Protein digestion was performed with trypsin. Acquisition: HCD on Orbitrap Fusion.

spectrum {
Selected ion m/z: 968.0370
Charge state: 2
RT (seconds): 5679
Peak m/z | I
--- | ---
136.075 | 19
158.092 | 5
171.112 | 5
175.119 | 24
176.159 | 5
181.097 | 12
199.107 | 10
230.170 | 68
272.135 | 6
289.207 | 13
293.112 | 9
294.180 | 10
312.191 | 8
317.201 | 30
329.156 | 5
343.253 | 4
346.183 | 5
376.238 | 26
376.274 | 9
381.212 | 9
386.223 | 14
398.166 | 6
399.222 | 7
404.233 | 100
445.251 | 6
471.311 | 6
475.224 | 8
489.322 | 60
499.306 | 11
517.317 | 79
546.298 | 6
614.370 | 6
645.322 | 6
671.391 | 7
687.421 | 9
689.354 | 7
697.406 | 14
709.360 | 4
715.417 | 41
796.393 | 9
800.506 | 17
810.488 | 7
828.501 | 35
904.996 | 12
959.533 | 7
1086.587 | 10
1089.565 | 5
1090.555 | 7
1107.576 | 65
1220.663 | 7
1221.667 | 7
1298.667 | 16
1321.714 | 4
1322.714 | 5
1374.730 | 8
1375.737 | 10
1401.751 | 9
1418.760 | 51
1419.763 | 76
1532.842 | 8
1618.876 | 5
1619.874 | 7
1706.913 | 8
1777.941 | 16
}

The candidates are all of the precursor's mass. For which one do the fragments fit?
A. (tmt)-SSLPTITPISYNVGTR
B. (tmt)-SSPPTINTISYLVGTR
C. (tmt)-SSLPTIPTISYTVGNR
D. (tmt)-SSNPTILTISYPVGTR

Option C. b and y ions matched: 15 for A, 4 for B, 17 for C and 4 for D.

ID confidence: confident, 99%
Peak assignments:
y1: 175.119
y3: 346.183
y4: 445.251
y5: 546.298
y6: 709.360
y7: 796.393
y10: 1107.576
y11: 1220.663
y12: 1321.714
y13: 1418.760
y15: 1618.876
b1: 317.201
b2: 404.233
b3: 517.317
b4: 614.370
b5: 715.417
b6: 828.501
y1-17: 158.092
y2-17: 272.135
y3-17: 329.156
y10-18: 1089.565
y10-17: 1090.555
b2-18: 386.223
b3-18: 499.306
b5-18: 697.406
b6-18: 810.488
a1: 289.207
a2: 376.238
a3: 489.322
a5: 687.421
a6: 800.506
precursor-17^2: 959.533
internal PT-28: 171.112
internal PT-18: 181.097
internal PT: 199.107
internal LPT-18: 294.180
internal LPT: 312.191
internal SLPT: 399.222
imm. Y: 136.075
whole tag: 230.170
y11 iso1: 1221.667
y12 iso1: 1322.714
y13 iso1: 1419.763
y15 iso1: 1619.874